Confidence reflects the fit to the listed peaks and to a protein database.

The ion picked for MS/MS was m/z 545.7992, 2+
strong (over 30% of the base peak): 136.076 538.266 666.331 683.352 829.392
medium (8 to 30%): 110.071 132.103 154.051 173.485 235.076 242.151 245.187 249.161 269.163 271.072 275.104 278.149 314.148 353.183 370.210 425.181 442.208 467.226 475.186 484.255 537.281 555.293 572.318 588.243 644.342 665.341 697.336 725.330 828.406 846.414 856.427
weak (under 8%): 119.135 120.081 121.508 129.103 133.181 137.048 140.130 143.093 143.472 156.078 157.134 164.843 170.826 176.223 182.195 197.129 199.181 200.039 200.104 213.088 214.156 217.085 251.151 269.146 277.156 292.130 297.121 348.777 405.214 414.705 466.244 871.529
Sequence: QIQNAQYLL
How sure: 0.99
Calculated mass: 1089.5819 Da
Precursor error: +1.8 ppm
Bonds covered: 7 of 8
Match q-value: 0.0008
Source protein: Heterogeneous nuclear ribonucleoprotein K (HNRNPK, P61978)
Measured neutral mass: 1089.584 Da
Fragment assignments:
y1	132.103
y2	245.187
b2	242.151
b3	370.210
b4	484.255
b5	555.293
b6	683.352
b7	846.414
b3-NH3	353.183
b4-H2O	466.244
b4-NH3	467.226
b5-NH3	538.266
b6-H2O	665.341
b6-NH3	666.331
b7-H2O	828.406
b7-NH3	829.392
a2	214.156
internal-AQ	200.104
internal-YL-CO	249.161
internal-YL	277.156
internal-QY	292.130
internal-QNA	314.148
internal-QYL	405.214
internal-QNAQ	442.208
imm Y	136.076

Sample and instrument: This sample is of Homo sapiens origin. Experimental condition: run type: fraction series; strain: SK-N-MC expressing HLA-A*02:01; material: cells; health: Ewing sarcoma; treatment: untreated; extract: HLA class I peptides (bb7.2 immunoprecipitation); fraction: 1. Peptides analyzed as is, no protease digest. MS/MS acquired on Orbitrap Fusion.